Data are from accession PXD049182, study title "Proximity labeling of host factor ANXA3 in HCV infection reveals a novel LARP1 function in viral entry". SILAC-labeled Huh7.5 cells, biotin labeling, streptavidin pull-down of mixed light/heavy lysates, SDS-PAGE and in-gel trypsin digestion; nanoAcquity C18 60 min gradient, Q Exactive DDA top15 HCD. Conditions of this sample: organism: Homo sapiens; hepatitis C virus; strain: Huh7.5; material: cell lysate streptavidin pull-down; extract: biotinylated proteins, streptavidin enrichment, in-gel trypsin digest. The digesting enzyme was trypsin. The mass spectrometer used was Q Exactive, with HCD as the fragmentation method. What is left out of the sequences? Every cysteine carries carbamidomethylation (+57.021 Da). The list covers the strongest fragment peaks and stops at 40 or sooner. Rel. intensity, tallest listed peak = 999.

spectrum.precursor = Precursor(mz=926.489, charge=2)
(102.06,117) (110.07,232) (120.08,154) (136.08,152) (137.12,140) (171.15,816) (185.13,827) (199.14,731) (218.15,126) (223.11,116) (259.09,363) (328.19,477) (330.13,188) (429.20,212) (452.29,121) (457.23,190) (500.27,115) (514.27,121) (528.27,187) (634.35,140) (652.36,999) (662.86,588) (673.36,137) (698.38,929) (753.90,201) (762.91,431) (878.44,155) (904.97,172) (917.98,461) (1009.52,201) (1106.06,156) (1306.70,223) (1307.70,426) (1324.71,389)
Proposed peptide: VVEEAPSIFLDAETR(+10.01)R(+10.01) [0.99]
PTMs: a heavy SILAC label on R15 and a heavy SILAC label on R16
Molecular formula: C68[13C]12H130N14[15N]8O27
Matched intensity: 89%
Bonds covered: 8 of 15
Residues the ladder does not order: P6-I8, F9-D11, A12-E13, T14-R15
Peaks accounted for:
E immonium: 102.06
F immonium: 120.08
a2: 171.15
y1: 185.13
b2: 199.14
internal EE: 259.09
b3: 328.19
internal EEA: 330.13
internal VEEA: 429.20
y3: 452.29
b4: 457.23
a5: 500.27
y8(2+): 514.27
b5: 528.27
y5-H2O: 634.35
y5: 652.36
y11(2+): 662.86
internal PSIFLD: 673.36
y12(2+): 698.38
y13-H2O(2+): 753.90
y13(2+): 762.91
precursor-NH3(2+): 917.98
y8-H2O: 1009.52
y11-H2O: 1306.70
y11-NH3: 1307.70
y11: 1324.71